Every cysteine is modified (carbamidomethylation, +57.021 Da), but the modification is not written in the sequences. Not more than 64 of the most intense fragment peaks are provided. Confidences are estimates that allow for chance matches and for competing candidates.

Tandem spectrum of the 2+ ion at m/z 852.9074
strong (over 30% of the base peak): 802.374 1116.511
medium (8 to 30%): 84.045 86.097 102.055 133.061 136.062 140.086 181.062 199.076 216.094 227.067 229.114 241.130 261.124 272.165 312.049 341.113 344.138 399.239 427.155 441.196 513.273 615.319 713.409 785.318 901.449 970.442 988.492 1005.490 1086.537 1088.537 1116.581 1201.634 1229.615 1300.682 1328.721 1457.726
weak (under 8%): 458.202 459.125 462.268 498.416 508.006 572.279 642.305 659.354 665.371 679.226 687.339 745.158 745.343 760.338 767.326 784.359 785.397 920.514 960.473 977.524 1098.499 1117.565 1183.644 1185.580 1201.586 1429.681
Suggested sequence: REINSSDVSQLVEDN
Match confidence: 0.99
Elemental formula: C68H113N21O30
Calculated mass: 1703.7962 Da
Mass error: +2.4 ppm
Explained intensity: 56%
Bonds covered: 11 of 14
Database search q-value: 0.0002
Neutral mass: 1703.800 Da
Order not shown by the fragments: R1-I3
Fragment assignments: 133.061 -> y1+ +N | 399.239 -> b3+ +REI | 513.273 -> b4+ +N | 687.339 -> b6+ +SS | 802.374 -> b7+ +D | 901.449 -> b8+ +V | 988.492 -> b9+ +S | 1116.511 -> b10+ +Q | 1229.615 -> b11+ +L | 615.319 -> b11++ | 1328.721 -> b12+ +V | 1457.726 -> b13+ +E | 458.202 -> y4-H2O+ | 572.279 -> y5-NH3+ | 784.359 -> b7-H2O+ | 785.318 -> b7-NH3+ | 970.442 -> b9-H2O+ | 1098.499 -> b10-H2O+ | 659.354 -> a6+ | 960.473 -> a9+ | 1088.537 -> a10+ | 1201.634 -> a11+ | 1300.682 -> a12+ | 84.045 -> imm(E-H2O) | 86.097 -> imm(L/I) | 102.055 -> imm(E)

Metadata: Digested with trypsin.